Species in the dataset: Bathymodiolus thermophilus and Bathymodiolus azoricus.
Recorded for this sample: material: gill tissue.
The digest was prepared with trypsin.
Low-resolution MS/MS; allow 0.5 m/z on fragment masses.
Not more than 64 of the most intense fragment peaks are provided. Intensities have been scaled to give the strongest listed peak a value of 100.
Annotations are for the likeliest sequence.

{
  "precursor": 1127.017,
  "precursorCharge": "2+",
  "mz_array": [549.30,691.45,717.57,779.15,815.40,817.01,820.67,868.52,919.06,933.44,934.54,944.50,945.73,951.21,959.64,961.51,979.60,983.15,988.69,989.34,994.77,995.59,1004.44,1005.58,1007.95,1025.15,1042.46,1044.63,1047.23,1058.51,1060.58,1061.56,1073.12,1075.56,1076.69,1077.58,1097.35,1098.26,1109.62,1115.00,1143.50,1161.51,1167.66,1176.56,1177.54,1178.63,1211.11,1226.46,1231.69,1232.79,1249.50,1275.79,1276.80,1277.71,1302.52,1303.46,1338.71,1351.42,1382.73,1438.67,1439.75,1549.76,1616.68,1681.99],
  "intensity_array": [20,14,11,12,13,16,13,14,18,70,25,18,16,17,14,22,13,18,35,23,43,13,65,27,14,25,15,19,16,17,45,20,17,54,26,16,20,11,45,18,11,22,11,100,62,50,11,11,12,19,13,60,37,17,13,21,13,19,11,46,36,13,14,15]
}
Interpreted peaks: 549.30 y5; 691.45 y7 +AA; 933.44 y9 +NQ; 1004.44 y10 +A; 1075.56 y11 +A; 1176.56 y12 +T; 1275.79 y13 +V; 1438.67 y14 +Y; 815.40 b7; 1249.50 b11; 1058.51 y11-NH3; 1549.76 y15-NH3; 1161.51 b10-NH3; 1302.52 b12-H2O; 1303.46 b12-NH3; 1616.68 b15-NH3; 934.54 y9 isotope; 1005.58 y10 isotope; 1076.69 y11 isotope; 1177.54 y12 isotope; 1276.80 y13 isotope; 1439.75 y14 isotope
Top candidate: NNDLDDQYVTAANQAATEATK [probable]
Modified residues: none
Theoretical neutral mass: 2252.0193 Da
Matched intensity: 49%
Precursor neutral mass: 2252.019 Da
Residues the ladder does not order: N1-Q7, N13-Q14, T17-K21